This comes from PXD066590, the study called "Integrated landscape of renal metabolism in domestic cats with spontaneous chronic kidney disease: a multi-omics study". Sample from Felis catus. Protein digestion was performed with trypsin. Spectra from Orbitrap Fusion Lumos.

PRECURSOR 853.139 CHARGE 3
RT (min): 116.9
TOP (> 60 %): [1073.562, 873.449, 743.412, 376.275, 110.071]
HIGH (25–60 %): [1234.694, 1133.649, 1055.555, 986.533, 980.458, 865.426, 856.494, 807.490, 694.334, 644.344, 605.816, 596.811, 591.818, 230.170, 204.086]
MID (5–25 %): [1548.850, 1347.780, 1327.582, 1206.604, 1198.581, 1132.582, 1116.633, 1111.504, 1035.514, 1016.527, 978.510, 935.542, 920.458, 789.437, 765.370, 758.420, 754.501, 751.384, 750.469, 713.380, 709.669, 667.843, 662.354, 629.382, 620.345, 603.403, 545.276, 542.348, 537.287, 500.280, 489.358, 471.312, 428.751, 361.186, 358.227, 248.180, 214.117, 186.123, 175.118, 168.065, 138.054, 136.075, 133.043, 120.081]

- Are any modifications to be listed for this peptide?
  Yes. On the peptide: a TMT 6/10/11-plex tag on the N-terminus and a TMT 6/10/11-plex tag on K19.

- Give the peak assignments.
  376.275  y1 +K[+229.1629]
489.358  y2 +I
603.403  y3 +N
750.469  y4 +F
807.490  y5 +G
935.542  y6 +Q
1133.649  y8 +PT
1234.694  y9 +T
1347.780  y10 +I
358.227  b1 +[+229.1629]-Q
471.312  b2 +L
542.348  b3 +A
629.382  b4 +S
758.420  b5 +E
873.449  b6 +D
986.533  b7 +I
1073.562  b8 +S
605.816  b9(2+) +H
662.354  b10(2+) +I
1055.555  b8-H2O
596.811  b9-H2O(2+)
110.071  imm. H
120.081  imm. F
230.170  whole tag

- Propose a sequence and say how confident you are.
  1) [+229.1629]-QLASEDISHITPTQGFNIK[+229.1629] (99%)

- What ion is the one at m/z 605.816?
  The ion at m/z 605.816 is b9(2+), corresponding to the first 9 residues (QLASEDISH), charge 2+.

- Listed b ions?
  b1, b2, b3, b4, b5, b6, b7, b8, b9 and b10.

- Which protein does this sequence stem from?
  ARF like GTPase 3 (ARL3, A0ABI7XCL9), residues 132 to 150.

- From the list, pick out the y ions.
  y1, y2, y3, y4, y5, y6, y8, y9 and y10.